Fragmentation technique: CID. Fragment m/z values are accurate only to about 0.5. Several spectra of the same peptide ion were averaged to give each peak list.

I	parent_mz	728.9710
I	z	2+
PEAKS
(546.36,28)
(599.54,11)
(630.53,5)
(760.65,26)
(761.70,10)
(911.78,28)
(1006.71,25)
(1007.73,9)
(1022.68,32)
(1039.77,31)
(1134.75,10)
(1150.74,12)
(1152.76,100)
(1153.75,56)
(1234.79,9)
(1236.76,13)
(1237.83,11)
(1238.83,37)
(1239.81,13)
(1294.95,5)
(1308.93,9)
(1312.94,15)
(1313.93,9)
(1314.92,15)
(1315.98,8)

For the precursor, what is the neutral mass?
1455.927 Da = 2 × (m/z − 1.00728).

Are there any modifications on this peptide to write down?
Yes: an iTRAQ 8-plex tag on the N-terminus and an iTRAQ 8-plex tag on K7.

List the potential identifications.
[iTRAQ8plex]-LQTIVFK[iTRAQ8plex], probability 0.95

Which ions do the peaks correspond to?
{"546.36": "b2", "630.53": "b3-NH3", "760.65": "b4", "761.70": "b4 13C", "911.78": "y5", "1006.71": "b6", "1007.73": "b6 13C", "1022.68": "y6-NH3", "1039.77": "y6"}

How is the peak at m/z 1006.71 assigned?
The ion at m/z 1006.71 is b6, corresponding to the first 6 residues (LQTIVF), charge 1+.

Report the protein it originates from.
Small ribosomal subunit protein uS4z (RPS9B, Q9LXG1), residues 111 to 117 (other genes whose proteins hold it: 1).

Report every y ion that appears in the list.
y5 and y6.